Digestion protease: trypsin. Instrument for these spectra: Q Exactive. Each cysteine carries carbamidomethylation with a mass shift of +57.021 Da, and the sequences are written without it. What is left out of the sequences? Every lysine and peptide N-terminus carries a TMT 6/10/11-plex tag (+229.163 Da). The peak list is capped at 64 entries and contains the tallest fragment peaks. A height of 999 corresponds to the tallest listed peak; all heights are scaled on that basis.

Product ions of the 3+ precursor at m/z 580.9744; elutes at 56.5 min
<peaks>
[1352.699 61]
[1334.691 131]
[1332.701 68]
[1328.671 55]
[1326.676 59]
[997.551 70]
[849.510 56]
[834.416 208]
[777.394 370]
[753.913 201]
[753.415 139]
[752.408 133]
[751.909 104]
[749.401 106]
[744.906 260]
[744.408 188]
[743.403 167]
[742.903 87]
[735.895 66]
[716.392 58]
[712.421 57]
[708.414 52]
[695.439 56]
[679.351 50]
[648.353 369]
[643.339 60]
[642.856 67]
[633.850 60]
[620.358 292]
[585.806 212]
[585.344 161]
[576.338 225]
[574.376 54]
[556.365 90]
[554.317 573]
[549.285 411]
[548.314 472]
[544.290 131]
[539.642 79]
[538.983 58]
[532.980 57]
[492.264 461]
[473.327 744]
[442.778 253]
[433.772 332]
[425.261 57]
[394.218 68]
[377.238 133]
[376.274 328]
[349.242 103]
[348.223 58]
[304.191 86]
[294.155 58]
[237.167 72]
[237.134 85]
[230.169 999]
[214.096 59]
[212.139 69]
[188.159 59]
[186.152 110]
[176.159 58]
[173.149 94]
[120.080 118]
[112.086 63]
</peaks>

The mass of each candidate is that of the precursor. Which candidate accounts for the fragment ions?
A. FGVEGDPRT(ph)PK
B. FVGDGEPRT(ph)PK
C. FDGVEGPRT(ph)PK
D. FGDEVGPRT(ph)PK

C, namely FDGVEGPRT(ph)PK. b and y ion matches: 6 for A, 7 for B, 10 for C and 8 for D.

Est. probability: 99%
Peaks accounted for:
* 376.274 = y1
* 473.327 = y2
* 237.167 = y2 2+
* 377.238 = b1
* 492.264 = b2
* 549.285 = b3
* 648.353 = b4
* 777.394 = b5
* 834.416 = b6
* 544.290 = b8 2+
* 556.365 = y3-H3PO4
* 433.772 = y6-H3PO4 2+
* 576.338 = y9-H3PO4 2+
* 633.850 = y10-H3PO4 2+
* 585.806 = b9-H3PO4 2+
* 349.242 = a1
* 620.358 = a4
* 749.401 = a5
* 548.314 = parent-H3PO4 3+
* 112.086 = immonium R-NH3
* 120.080 = immonium F
* 230.169 = intact tag